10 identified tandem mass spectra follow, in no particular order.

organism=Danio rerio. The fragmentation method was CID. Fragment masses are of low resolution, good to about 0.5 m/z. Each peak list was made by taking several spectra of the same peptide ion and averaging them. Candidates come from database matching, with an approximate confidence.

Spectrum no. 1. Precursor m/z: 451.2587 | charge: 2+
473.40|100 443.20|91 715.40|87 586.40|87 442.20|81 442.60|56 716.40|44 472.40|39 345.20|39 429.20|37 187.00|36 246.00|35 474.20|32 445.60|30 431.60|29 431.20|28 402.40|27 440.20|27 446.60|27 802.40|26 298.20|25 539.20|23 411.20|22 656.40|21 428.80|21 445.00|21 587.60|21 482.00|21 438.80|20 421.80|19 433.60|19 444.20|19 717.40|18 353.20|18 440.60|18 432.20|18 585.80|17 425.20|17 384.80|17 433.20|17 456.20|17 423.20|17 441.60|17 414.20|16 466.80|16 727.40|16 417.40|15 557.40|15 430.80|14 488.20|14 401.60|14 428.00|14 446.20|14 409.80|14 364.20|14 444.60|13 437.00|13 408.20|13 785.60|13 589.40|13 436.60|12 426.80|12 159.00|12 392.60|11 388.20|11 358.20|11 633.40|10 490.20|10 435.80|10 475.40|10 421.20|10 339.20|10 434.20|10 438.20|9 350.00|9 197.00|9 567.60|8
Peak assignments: 473.40 [y4] | 443.20 [parent-NH3++] | 715.40 [y6] | 586.40 [y5] | 442.20 [parent-H2O++] | 716.40 [y6 isotope] | 345.20 [y3] | 429.20 [b4] | 187.00 [b2] | 246.00 [y2] | 474.20 [y4 isotope] | 802.40 [y7] | 298.20 [b3-H2O] | 539.20 [b5-H2O] | 411.20 [b4-H2O] | 656.40 [b6] | 587.60 [y5 isotope] | 727.40 [b7] | 557.40 [b5] | 159.00 [a2]
Putative IDs:
1. VSEIQVAR: secure
Share of listed intensity explained: 47%
Backbone bonds with an ion: 7 of 7
Residues the ladder does not order: none

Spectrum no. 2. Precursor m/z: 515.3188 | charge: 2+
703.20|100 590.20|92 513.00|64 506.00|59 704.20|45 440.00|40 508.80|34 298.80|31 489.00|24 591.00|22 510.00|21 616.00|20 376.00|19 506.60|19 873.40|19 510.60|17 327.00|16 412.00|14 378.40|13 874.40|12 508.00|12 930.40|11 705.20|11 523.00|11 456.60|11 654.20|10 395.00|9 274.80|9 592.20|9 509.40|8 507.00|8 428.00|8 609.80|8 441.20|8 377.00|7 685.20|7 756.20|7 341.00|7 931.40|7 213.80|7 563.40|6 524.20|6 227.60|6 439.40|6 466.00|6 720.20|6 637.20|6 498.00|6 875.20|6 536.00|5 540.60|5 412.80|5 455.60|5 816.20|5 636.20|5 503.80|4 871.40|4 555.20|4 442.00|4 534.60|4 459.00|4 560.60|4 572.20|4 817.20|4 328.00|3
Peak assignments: 703.20 [y7] | 590.20 [y6] | 506.00 [parent-H2O++] | 704.20 [y7 isotope] | 440.00 [b5] | 489.00 [y5] | 376.00 [y4] | 873.40 [y9] | 327.00 [b4] | 874.40 [y9 isotope] | 930.40 [y10] | 456.60 [y10-H2O++] | 654.20 [b7] | 685.20 [y7-H2O] | 931.40 [y10 isotope] | 213.80 [b3] | 636.20 [b7-H2O] | 572.20 [y6-H2O]
Putative IDs:
1. VGGLLTLTGAK: secure
Share of listed intensity explained: 50%
Backbone bonds with an ion: 7 of 10
Residues the ladder does not order: T8-K11

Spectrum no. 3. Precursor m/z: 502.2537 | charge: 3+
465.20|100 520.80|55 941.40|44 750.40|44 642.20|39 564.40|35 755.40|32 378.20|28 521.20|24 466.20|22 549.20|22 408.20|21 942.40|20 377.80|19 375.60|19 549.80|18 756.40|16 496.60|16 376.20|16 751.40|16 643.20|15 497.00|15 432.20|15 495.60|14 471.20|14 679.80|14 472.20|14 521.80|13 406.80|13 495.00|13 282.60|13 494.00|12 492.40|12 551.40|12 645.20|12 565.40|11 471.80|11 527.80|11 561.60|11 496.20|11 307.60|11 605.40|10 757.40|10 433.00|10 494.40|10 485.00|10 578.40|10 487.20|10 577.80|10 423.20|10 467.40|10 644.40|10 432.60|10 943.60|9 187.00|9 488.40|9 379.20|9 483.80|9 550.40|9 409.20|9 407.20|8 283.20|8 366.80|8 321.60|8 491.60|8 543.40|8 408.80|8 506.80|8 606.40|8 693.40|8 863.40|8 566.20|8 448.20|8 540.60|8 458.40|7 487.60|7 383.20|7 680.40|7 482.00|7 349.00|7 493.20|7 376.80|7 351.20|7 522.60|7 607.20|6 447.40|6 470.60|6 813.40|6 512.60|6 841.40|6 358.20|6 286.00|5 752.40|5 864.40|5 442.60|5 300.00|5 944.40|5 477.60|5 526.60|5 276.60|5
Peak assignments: 465.20 [y5] | 520.80 [b10++] | 941.40 [b9] | 750.40 [y8] | 642.20 [b6] | 564.40 [y6] | 755.40 [b7] | 378.20 [b7++] | 466.20 [y5 isotope] | 549.20 [b11++] | 408.20 [y4] | 942.40 [b9 isotope] | 375.60 [y8++] | 756.40 [b7 isotope] | 751.40 [y8 isotope] | 643.20 [b6 isotope] | 432.20 [y9++] | 471.20 [b9++] | 679.80 [b14++] | 406.80 [b8++] | 565.40 [y6 isotope] | 577.80 [b12++] | 693.40 [y7] | 863.40 [y9] | 448.20 [y5-NH3] | 383.20 [b4] | 351.20 [y3] | 864.40 [y9 isotope]
Putative IDs:
1. VPADC[Carbamidomethyl]VLGEVGGGFK: secure
Share of listed intensity explained: 49%
Backbone bonds with an ion: 9 of 14
Residues the ladder does not order: V1-D4, C5-V6, G13-F14

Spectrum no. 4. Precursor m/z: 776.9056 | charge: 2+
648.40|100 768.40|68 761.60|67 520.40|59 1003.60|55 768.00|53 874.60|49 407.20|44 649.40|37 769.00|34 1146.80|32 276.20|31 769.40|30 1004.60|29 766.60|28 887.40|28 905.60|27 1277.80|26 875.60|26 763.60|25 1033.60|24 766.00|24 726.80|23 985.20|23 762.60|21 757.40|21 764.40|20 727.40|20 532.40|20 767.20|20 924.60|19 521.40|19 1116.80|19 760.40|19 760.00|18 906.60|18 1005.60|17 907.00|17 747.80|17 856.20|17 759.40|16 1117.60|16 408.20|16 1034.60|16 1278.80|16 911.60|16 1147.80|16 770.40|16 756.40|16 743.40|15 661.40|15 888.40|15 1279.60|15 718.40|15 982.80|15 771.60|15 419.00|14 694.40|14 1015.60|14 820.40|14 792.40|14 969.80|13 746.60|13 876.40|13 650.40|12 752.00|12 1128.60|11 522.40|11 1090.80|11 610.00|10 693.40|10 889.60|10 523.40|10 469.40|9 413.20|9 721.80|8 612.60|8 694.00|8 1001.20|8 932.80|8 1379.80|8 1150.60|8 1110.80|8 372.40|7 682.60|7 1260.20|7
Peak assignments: 648.40 [y5] | 768.40 [parent-H2O++] | 761.60 [y6] | 520.40 [y4] | 1003.60 [y8] | 874.60 [y7] | 407.20 [y3] | 649.40 [y5 isotope] | 1146.80 [b10] | 276.20 [y2] | 1004.60 [y8 isotope] | 905.60 [b8] | 1277.80 [b11] | 875.60 [y7 isotope] | 1033.60 [b9] | 762.60 [y6 isotope] | 532.40 [b5-H2O] | 521.40 [y4 isotope] | 1116.80 [y9] | 906.60 [b8 isotope] | 408.20 [y3 isotope] | 1034.60 [b9 isotope] | 1278.80 [b11 isotope] | 1147.80 [b10 isotope] | 661.40 [b6-H2O] | 1015.60 [b9-H2O] | 792.40 [b7] | 1128.60 [b10-H2O] | 372.40 [y6-H2O++]
Putative IDs:
1. YGSELELLQIMTR: secure
Share of listed intensity explained: 50%
Backbone bonds with an ion: 8 of 12
Residues the ladder does not order: Y1-E4, T12-R13

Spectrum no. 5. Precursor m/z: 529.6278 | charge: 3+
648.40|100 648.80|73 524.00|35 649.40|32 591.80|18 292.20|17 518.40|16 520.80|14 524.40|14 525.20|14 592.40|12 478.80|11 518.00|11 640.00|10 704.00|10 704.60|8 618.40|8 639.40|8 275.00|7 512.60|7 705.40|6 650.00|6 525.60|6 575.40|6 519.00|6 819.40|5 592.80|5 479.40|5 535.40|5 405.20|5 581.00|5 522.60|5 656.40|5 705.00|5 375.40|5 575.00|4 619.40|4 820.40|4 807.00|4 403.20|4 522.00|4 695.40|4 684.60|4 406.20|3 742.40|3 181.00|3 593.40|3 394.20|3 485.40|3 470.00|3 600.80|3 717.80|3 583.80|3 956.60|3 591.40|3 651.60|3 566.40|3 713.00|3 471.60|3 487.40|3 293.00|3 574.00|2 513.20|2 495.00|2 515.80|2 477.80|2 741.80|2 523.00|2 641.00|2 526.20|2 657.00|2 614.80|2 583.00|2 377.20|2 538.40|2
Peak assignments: 648.40 [y11++] | 524.00 [parent-H2O+++] | 591.80 [y10++] | 292.20 [b2] | 518.40 [b4] | 478.80 [y8++] | 618.40 [y5] | 819.40 [y7] | 535.40 [y9++] | 619.40 [y5 isotope] | 956.60 [y8] | 377.20 [a3]
Putative IDs:
1. YQLLIHNSPVQFK: secure
Share of listed intensity explained: 36%
Backbone bonds with an ion: 6 of 12
Residues the ladder does not order: Y1-Q2, N7-S8, P9-K13

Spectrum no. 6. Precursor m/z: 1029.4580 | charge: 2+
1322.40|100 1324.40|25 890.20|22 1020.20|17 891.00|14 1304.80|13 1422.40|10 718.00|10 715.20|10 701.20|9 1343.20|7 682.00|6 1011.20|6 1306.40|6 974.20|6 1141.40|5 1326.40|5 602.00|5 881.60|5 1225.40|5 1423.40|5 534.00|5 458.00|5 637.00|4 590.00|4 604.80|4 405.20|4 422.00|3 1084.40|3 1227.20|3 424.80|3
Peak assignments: 1322.40 [y12] | 890.20 [b9 or y17++] | 1020.20 [parent-H2O++] | 715.20 [y5] | 974.20 [y8] | 1141.40 [b12] | 1326.40 [b14-NH3] | 1225.40 [y11] | 534.00 [y4-H2O] | 637.00 [b6] | 1084.40 [b11]
Putative IDs:
1. YDGSTIVPGGHGSDYEEFK: probable
Share of listed intensity explained: 55%
Backbone bonds with an ion: 6 of 18
Residues the ladder does not order: Y1-I6, G9-H11, S13-D14, Y15-K19

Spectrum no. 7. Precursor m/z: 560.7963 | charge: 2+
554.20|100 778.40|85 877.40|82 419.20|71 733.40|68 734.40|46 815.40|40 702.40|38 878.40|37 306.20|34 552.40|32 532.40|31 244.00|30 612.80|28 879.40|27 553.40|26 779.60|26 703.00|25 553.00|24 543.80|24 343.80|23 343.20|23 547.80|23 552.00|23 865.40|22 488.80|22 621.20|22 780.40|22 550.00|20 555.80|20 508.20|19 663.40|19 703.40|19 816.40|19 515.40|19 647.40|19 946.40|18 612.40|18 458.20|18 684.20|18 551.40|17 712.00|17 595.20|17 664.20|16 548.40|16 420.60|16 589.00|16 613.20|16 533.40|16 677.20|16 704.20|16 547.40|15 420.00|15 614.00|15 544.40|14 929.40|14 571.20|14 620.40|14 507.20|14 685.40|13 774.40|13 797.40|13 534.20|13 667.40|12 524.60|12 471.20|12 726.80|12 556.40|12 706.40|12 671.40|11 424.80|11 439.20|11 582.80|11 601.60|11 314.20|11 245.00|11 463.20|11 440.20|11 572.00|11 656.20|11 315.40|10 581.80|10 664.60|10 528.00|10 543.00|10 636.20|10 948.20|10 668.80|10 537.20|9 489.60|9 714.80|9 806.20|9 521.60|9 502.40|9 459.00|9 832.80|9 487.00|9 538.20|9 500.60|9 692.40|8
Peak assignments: 778.40 [y6] | 877.40 [y7] | 419.20 [y3] | 815.40 [b8] | 702.40 [b7] | 878.40 [y7 isotope] | 306.20 [y2] | 532.40 [y4] | 244.00 [b3] | 779.60 [y6 isotope] | 343.20 [b4] | 552.00 [parent-H2O++] | 663.40 [y5] | 816.40 [b8 isotope] | 946.40 [b9] | 458.20 [b5] | 797.40 [b8-H2O]
Putative IDs:
1. SGVVDMLIMR: secure
Share of listed intensity explained: 30%
Backbone bonds with an ion: 7 of 9
Residues the ladder does not order: S1-V3

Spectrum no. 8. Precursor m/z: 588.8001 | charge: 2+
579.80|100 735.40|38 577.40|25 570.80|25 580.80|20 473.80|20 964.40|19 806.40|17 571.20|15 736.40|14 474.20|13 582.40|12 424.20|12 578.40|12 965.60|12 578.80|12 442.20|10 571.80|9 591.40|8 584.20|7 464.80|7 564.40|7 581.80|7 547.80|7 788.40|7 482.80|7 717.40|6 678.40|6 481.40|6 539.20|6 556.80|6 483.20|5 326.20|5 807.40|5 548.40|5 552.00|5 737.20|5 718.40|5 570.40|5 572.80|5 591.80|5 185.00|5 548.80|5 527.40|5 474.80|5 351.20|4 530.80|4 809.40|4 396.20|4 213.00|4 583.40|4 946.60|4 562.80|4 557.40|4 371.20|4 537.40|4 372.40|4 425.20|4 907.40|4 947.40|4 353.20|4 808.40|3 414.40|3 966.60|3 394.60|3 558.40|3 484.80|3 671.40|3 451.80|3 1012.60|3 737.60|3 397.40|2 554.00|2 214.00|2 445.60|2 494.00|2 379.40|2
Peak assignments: 579.80 [parent-H2O++] | 735.40 [y7] | 577.40 [y5] | 473.80 [y10-H2O++] | 964.40 [y10] | 806.40 [y8] | 736.40 [y7 isotope] | 582.40 [b7-H2O] | 424.20 [b5-H2O] | 578.40 [y5 isotope] | 965.60 [y10 isotope] | 442.20 [b5] | 788.40 [y8-H2O] | 717.40 [y7-H2O] | 678.40 [y6] | 481.40 [b6-H2O] | 807.40 [y8 isotope] | 351.20 [y3] | 583.40 [b7-H2O isotope] | 371.20 [b4] | 425.20 [b5-H2O isotope] | 907.40 [y9] | 353.20 [b4-H2O] | 1012.60 [b11-H2O]
Putative IDs:
1. VLGTAGTPEGM[Oxidation]K: secure
Share of listed intensity explained: 54%
Backbone bonds with an ion: 7 of 11
Residues the ladder does not order: V1-L2, P8-E9, G10-K12

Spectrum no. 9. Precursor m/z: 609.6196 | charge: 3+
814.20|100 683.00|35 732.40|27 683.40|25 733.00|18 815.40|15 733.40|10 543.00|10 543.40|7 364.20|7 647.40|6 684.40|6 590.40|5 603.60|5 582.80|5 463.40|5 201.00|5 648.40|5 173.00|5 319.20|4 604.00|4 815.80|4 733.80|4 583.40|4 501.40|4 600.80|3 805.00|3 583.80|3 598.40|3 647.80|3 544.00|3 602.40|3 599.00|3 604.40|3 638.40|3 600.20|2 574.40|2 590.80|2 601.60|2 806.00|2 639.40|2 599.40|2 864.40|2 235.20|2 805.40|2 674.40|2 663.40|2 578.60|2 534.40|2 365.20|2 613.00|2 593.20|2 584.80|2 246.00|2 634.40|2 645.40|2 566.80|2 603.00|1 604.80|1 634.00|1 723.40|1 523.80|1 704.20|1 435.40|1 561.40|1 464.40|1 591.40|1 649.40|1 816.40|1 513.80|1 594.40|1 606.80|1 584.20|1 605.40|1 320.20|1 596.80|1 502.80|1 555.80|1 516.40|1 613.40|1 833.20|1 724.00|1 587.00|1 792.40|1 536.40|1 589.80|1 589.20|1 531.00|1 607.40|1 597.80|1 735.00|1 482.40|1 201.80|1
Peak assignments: 814.20 [y14++] | 683.00 [y12++] | 732.40 [y13++] | 543.00 [y14+++] | 364.20 [b3] | 647.40 [y11++] | 590.40 [b10++] | 582.80 [y10++] | 463.40 [b4] | 501.40 [y9++] | 864.40 [y8] | 365.20 [b3 isotope] | 464.40 [b4 isotope]
Putative IDs:
1. SLYVAEYHSESGEEVK: secure
Share of listed intensity explained: 48%
Backbone bonds with an ion: 8 of 15
Residues the ladder does not order: S1-L2, S9-E10, S11-K16

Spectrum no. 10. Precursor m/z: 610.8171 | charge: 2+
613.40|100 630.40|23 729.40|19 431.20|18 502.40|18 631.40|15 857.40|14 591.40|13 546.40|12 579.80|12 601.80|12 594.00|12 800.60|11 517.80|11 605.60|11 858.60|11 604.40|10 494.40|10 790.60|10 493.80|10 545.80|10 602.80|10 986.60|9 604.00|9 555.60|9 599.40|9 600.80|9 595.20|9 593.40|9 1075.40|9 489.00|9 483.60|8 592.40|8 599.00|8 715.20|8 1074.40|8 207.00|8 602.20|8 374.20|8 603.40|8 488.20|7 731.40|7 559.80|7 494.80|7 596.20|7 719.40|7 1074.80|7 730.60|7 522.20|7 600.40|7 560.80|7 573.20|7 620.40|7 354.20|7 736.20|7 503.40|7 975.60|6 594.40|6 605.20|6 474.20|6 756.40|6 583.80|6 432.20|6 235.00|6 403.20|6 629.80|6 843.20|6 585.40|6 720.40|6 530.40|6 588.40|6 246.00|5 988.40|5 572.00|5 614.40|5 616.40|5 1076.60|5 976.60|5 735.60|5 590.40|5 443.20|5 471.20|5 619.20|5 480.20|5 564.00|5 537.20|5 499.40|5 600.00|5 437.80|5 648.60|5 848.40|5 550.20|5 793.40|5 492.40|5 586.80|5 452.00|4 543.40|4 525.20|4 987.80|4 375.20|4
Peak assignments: 613.40 [y6-NH3] | 630.40 [y6] | 729.40 [y7] | 431.20 [y4] | 502.40 [y5] | 857.40 [y9] | 591.40 [b6] | 601.80 [parent-H2O++] | 800.60 [y8] | 790.60 [b8] | 493.80 [y10++] | 986.60 [y10] | 374.20 [y3] | 719.40 [b7] | 730.60 [y7 isotope] | 503.40 [y5 isotope] | 975.60 [b10] | 474.20 [b5-H2O] | 432.20 [y4 isotope] | 403.20 [b4-H2O] | 614.40 [y6-NH3 isotope] | 492.40 [b5]
Putative IDs:
1. SFEGAVQAGQVK: secure
Share of listed intensity explained: 37%
Backbone bonds with an ion: 9 of 11
Residues the ladder does not order: S1-F2, V11-K12